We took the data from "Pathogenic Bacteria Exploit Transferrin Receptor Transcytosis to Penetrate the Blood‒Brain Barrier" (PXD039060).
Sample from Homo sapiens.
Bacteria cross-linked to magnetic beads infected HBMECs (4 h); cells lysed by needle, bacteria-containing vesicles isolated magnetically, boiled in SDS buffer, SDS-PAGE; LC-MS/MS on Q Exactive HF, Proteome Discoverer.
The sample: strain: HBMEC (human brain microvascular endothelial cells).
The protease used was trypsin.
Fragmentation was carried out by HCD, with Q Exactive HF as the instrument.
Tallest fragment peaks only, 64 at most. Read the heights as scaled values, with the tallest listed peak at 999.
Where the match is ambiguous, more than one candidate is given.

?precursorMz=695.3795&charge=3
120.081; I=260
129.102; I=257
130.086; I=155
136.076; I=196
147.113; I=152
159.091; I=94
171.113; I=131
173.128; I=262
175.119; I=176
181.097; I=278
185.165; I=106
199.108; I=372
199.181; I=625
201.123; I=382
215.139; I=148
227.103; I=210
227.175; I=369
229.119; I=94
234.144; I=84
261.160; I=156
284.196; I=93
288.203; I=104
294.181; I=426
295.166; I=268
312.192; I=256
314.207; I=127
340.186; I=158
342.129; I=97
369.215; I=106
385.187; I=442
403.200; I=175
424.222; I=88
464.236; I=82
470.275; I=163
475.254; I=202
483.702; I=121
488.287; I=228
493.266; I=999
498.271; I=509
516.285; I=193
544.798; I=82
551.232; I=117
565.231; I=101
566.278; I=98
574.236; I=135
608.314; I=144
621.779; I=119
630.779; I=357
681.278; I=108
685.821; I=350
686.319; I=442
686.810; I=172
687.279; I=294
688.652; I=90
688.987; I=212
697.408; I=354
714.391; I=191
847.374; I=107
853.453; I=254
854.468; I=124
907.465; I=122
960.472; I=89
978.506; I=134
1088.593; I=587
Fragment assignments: 147.113 (y1 +K), 234.144 (y2 +S), 1088.593 (y9), 544.798 (y9^2), 714.391 (y12^2 +PEL), 227.175 (b2 +LI), 129.102 (y1-H2O), 130.086 (y1-NH3), 978.506 (b9-H2O), 199.181 (a2), 136.076 (immonium Y)
Proposed peptides:
#1 LIVSEDPELPYMRPPLSK (prob. 0.85)
Chemical formula: C95H154N22O28S
Monoisotopic mass: 2083.1024 Da
Error: +6.9 ppm
Share of listed intensity explained: 20%
Bond coverage: 5 of 17
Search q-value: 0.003
Protein: Apoptosis-inducing factor 1, mitochondrial (AIFM1, O95831)
Neutral mass: 2083.117 Da